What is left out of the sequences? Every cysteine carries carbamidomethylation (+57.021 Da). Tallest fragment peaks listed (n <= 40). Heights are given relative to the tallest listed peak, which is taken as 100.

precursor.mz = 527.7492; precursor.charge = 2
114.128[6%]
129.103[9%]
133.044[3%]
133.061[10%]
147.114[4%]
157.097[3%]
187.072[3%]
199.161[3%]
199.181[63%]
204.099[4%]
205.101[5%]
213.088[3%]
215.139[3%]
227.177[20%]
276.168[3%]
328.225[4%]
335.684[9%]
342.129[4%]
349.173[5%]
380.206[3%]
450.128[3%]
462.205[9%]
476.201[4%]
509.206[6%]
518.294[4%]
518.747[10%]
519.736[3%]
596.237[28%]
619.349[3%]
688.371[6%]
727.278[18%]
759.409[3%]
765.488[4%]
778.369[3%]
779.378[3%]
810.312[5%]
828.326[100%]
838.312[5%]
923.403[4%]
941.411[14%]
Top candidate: LLTMSCSDK [99%]
Mods: only the fixed ones; Bond coverage: 7 of 8; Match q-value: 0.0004; Protein: Double-stranded RNA-specific editase 1 (ADARB1, P78563); Organism: Homo sapiens; Observed mass: 1053.484 Da
Fragment matches:
ion	m/z
y1-H2O	129.103
imm. C(cam)	133.044
y1	147.114
a2	199.181
int LT	215.139
b2	227.177
b3	328.225
y3	349.173
int SCSD	450.128
y8-H2O 2+	462.205
y4	509.206
precursor-H2O 2+	518.747
y5	596.237
y6	727.278
y7-H2O	810.312
y7	828.326
y8-H2O	923.403
y8	941.411

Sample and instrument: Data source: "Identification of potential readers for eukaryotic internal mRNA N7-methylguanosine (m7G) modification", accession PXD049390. The sample under study is from Homo sapiens. Sample details: strain: HepG2; material: cell lysate; extract: biotinylated RNA probe streptavidin pull-down; fraction: gel band 03. Proteolysis was carried out with trypsin. Analysis was carried out on Orbitrap Fusion Lumos.